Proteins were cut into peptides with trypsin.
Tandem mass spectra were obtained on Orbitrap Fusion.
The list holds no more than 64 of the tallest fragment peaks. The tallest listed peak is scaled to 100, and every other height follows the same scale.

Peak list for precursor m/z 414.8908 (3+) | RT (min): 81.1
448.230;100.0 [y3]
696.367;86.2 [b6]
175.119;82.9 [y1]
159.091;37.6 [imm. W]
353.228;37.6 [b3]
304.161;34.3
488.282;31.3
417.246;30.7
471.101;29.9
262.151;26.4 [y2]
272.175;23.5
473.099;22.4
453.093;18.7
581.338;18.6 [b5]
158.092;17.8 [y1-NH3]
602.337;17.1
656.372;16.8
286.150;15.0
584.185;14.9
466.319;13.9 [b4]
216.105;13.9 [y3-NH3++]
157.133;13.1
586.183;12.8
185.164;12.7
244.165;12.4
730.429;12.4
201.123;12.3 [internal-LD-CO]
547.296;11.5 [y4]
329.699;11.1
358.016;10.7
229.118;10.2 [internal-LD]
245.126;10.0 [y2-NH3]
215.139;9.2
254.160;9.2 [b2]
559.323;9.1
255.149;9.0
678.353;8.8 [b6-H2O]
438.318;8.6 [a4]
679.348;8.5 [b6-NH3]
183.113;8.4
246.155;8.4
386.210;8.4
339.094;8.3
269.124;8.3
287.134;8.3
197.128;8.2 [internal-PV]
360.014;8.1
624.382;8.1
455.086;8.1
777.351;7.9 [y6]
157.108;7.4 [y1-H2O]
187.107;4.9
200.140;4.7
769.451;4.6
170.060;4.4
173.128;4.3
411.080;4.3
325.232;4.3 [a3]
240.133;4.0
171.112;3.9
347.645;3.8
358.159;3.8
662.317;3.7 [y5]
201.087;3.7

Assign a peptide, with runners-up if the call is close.
RPVLDDVWSR
Conf.: near certain